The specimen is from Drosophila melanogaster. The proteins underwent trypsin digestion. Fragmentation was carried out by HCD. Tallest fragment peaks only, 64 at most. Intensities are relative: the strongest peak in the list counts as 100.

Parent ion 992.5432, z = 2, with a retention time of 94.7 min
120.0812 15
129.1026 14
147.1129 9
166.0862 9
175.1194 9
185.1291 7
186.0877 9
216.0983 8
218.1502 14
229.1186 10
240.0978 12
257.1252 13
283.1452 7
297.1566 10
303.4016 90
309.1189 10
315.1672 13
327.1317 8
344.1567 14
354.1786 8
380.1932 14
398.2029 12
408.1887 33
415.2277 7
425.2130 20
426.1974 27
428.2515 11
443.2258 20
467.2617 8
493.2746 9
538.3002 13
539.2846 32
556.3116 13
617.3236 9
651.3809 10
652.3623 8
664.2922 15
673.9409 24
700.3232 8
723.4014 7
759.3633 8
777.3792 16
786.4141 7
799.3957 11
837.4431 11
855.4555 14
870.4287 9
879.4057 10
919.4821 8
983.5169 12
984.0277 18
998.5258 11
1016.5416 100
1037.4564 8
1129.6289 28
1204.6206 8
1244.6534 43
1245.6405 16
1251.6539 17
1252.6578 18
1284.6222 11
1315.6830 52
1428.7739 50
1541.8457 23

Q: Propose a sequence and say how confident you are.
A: QGASVILADLPSSKGNEVAK 0.99

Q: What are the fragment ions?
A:
129.1026,y1-H2O
147.1129,y1
185.1291,int LA
186.0877,b2
216.0983,int GAS
218.1502,y2
229.1186,int DL
240.0978,b3-NH3
257.1252,b3
315.1672,int GASV
327.1317,b4-NH3
344.1567,b4
415.2277,a5
425.2130,b5-H2O
426.1974,b5-NH3
428.2515,y4-H2O
443.2258,b5
538.3002,b6-H2O
539.2846,b6-NH3
556.3116,b6
617.3236,y6
651.3809,b7-H2O
652.3623,b7-NH3
723.4014,b8-NH3
837.4431,b9-H2O
855.4555,b9
919.4821,y9
984.0277,prec-NH3 2+
998.5258,y10-H2O
1016.5416,y10
1129.6289,y11
1244.6534,y12
1315.6830,y13
1428.7739,y14
1541.8457,y15